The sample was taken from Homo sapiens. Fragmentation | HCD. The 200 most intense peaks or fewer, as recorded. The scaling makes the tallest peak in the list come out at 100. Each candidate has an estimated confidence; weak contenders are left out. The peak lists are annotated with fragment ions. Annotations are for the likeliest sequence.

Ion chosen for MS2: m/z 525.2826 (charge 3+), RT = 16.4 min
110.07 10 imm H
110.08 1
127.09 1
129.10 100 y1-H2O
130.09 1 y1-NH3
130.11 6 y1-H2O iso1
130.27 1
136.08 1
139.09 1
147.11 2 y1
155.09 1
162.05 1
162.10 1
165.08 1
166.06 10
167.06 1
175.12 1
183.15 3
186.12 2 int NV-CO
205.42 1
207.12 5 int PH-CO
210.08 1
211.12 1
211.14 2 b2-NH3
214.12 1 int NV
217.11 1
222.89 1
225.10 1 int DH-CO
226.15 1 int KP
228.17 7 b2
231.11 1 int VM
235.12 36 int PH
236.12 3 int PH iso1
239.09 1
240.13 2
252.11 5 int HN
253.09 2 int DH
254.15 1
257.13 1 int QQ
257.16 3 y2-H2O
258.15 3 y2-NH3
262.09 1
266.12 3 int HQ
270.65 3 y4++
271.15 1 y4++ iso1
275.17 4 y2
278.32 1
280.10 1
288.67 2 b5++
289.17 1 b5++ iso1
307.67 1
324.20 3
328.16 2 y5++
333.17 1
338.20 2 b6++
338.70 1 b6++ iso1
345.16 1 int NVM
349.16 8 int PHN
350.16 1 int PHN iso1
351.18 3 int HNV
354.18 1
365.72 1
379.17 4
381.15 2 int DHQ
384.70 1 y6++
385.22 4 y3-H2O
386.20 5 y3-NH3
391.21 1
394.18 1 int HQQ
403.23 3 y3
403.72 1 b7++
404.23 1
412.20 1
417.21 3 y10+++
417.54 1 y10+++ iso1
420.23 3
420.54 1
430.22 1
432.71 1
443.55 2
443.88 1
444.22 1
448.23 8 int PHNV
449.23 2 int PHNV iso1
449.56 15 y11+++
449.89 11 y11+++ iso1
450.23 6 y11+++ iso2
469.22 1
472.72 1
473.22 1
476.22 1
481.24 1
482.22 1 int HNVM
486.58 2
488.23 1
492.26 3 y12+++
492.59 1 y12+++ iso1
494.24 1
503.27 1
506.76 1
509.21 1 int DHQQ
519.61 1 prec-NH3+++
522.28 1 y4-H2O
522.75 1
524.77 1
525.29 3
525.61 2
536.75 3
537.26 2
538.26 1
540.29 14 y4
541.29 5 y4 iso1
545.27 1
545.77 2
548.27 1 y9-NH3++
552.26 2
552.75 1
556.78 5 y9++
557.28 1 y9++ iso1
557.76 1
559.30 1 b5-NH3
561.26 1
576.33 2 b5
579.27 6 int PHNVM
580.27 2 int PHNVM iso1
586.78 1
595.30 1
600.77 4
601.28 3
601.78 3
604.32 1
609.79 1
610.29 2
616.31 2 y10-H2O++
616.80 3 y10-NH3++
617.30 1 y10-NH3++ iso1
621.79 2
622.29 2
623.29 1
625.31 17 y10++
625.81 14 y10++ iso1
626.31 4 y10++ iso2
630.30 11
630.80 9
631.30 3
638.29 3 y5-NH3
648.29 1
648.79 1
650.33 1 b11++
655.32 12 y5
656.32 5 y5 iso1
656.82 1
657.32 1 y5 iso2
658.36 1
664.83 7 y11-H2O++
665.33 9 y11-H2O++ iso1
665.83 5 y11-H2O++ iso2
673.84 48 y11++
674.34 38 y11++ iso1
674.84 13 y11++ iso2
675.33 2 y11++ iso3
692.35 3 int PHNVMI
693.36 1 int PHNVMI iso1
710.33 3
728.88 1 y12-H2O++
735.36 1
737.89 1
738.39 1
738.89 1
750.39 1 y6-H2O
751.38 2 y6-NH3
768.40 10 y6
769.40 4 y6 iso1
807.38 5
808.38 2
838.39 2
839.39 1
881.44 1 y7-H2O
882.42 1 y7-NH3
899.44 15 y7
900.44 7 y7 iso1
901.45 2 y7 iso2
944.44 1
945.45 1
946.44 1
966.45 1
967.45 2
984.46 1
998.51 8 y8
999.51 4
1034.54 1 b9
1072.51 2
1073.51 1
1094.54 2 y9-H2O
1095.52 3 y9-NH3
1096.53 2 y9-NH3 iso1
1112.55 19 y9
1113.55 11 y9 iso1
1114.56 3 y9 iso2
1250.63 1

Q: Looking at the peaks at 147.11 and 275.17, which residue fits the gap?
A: The spacing comes out at 128.06. That corresponds to glutamine (Q), residue mass 128.06.

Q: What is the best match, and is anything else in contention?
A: VKPHNVMIDHQQK
ID confidence: confident